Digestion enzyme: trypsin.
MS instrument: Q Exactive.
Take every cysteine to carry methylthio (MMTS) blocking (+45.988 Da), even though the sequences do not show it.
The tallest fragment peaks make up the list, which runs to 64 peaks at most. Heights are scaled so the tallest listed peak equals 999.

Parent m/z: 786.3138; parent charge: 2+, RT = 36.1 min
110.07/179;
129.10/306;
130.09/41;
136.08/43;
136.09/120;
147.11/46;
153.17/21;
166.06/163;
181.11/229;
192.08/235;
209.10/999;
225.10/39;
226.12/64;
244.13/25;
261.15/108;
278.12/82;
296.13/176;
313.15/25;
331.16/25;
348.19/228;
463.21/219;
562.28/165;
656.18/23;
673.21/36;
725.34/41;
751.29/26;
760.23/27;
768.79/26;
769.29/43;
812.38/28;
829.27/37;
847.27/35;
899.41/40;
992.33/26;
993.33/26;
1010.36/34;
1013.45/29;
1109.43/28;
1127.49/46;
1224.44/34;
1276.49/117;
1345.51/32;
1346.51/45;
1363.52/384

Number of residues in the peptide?
It contains 14 residues.

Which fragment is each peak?
147.11 = y1, 261.15 = y2, 348.19 = y3, 463.21 = y4, 562.28 = y5, 725.34 = y6, 812.38 = y7, 899.41 = y8, 1013.45 = y9, 1127.49 = y10, 1276.49 = y11, 1363.52 = y12, 209.10 = b2, 296.13 = b3, 673.21 = b6, 847.27 = b8, 1224.44 = b11, 129.10 = y1-H2O, 130.09 = y1-NH3, 244.13 = y2-NH3, 331.16 = y3-NH3, 1345.51 = y12-H2O, 278.12 = b3-H2O, 829.27 = b8-H2O, 992.33 = b9-H2O, 181.11 = a2, 225.10 = HS internal, 110.07 = immonium H, 136.08 = immonium Y, 1346.51 = y12-H2O M+1

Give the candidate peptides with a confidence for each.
{"AHSCNNSSYVDSNK": 0.99}

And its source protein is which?
Non-classical export protein 2 (NCE102, Q12207), residues 95 to 108.

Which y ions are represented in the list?
y1, y2, y3, y4, y5, y6, y7, y8, y9, y10, y11 and y12.

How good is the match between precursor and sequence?
Calculated m/z 786.3143 implies an error of -0.6 ppm.